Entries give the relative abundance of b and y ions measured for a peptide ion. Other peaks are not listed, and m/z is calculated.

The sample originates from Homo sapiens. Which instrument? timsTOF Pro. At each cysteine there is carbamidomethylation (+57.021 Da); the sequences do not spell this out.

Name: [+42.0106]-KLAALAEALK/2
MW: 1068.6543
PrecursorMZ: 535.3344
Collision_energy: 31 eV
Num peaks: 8
355.234 60 b3
426.271 52 b4
460.277 39 y4
531.314 35 y5
644.398 64 y6
715.435 100 y7
810.472 52 b8
899.556 65 y9

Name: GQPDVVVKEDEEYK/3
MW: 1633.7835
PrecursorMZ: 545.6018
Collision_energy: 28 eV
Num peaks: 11
283.140 66 b3
470.717 100 y7^2
569.785 86 y9^2
619.319 72 y10^2
676.833 68 y11^2
683.288 47 y5
725.359 81 y12^2
812.331 53 y6
940.426 25 y7
1039.494 57 y8
1138.563 90 y9

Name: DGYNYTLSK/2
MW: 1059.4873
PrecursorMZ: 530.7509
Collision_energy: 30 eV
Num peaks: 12
234.145 30 y2
336.119 23 b3
347.229 37 y3
448.277 48 y4
450.162 20 b4
611.340 100 y5
613.225 20 b5
714.273 17 b6
725.383 47 y6
827.357 24 b7
888.446 35 y7
945.468 20 y8

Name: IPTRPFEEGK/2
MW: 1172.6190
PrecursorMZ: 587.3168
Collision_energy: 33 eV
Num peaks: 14
211.144 72 b2
312.192 45 b3
333.177 56 y3
468.293 59 b4
565.346 34 b5
609.288 51 y5
706.341 63 y6
712.414 35 b6
841.457 62 b7
862.442 45 y7
963.489 25 y8
970.499 48 b8
1027.521 11 b9
1060.542 100 y9

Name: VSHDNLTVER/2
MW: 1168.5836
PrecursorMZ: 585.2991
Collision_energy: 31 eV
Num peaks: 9
439.194 86 b4
504.278 84 y4
553.237 100 b5
617.362 68 y5
666.321 42 b6
731.405 50 y6
846.432 66 y7
983.490 21 y8
1070.522 23 y9

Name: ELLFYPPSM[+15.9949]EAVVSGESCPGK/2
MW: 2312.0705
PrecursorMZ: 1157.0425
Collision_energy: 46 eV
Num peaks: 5
503.286 100 b4
666.350 53 b5
821.346 27 y8
920.414 95 y9
1019.483 74 y10

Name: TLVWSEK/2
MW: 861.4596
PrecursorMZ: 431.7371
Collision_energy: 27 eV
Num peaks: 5
276.155 22 y2
363.187 50 y3
549.267 100 y4
648.335 62 y5
761.419 13 y6

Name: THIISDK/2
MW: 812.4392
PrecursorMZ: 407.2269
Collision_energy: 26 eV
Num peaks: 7
239.114 56 b2
262.140 53 y2
349.172 19 y3
352.198 94 b3
462.256 100 y4
552.314 51 b5
575.340 42 y5